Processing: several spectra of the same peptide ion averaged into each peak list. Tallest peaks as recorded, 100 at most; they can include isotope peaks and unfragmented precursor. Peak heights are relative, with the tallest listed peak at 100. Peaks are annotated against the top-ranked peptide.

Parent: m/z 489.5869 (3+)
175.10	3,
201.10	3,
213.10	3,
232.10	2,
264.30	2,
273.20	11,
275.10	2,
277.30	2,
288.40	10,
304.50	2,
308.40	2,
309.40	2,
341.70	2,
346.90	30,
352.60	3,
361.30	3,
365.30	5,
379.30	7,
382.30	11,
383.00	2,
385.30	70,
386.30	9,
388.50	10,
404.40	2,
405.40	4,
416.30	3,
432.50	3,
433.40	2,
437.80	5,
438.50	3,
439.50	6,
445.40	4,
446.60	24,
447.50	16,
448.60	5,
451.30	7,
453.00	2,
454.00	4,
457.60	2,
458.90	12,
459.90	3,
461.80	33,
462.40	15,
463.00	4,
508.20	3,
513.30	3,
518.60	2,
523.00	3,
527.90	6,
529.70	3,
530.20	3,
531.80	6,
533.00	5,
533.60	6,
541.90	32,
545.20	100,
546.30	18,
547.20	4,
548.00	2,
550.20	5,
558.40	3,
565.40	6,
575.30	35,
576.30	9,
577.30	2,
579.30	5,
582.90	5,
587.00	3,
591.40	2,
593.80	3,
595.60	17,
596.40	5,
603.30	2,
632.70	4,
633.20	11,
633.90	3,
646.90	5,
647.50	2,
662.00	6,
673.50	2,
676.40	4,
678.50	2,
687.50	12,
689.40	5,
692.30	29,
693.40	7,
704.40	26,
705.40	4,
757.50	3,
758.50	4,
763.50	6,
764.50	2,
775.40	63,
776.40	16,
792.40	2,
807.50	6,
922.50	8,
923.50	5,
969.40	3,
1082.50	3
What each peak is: {"175.10": "y1", "385.30": "y3", "545.20": "y4", "273.20": "y4++", "692.30": "y5", "346.90": "y5++", "763.50": "y6", "382.30": "y6++", "446.60": "y7++", "595.60": "y10++", "277.30": "b2", "575.30": "b5", "704.40": "b6", "775.40": "b7", "388.50": "b7++", "922.50": "b8", "461.80": "b8++", "1082.50": "b9", "541.90": "b9++", "288.40": "y2 or b5++", "386.30": "y3 13C", "546.30": "y4 13C", "576.30": "b5 13C", "693.40": "y5 13C", "705.40": "b6 13C", "764.50": "y6 13C", "776.40": "b7 13C", "923.50": "b8 13C"}
First choice: LYQGLEAFC(+57.02)PLR
ID confidence: 99%
Calculated monoisotopic mass: 1465.7388 Da; Share of listed intensity explained: 66%; Bond coverage: 7 of 11; Stretches of unproven order: L1-Y2, Q3-L5, P10-L11

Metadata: Taxon: Escherichia coli. MS/MS fragmentation: CID. Expect fragment mass errors of up to 0.5 m/z.